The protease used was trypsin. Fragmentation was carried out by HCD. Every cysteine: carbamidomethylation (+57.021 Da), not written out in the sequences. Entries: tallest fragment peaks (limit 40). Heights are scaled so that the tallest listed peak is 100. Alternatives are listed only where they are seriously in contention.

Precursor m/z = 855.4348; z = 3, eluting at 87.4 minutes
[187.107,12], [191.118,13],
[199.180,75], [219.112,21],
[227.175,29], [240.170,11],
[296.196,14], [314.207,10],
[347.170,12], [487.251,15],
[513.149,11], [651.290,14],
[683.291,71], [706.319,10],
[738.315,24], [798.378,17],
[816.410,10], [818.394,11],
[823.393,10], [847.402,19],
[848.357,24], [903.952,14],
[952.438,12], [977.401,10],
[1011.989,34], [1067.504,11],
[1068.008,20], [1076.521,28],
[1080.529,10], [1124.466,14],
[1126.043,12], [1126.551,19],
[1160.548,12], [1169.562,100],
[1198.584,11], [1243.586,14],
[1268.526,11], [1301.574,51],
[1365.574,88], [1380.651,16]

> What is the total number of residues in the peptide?
Residue count: 21.

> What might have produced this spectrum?
LISVETDIVVDHYKEEKFEDR
Match confidence: near certain, 99%
Other contenders: none in contention

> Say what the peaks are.
ion	m/z
SV internal	187.107
a2	199.180
b2	227.175
b3-H2O	296.196
b3	314.207
y6	823.393
y14^2	903.952
y7	952.438
y16^2	1011.989
y17-H2O^2	1067.504
y17-H2O^2 13C	1068.008
y8	1080.529
y18^2	1126.043
y18^2 13C	1126.551
y19-H2O^2	1160.548
y19^2	1169.562
y9	1243.586
y10	1380.651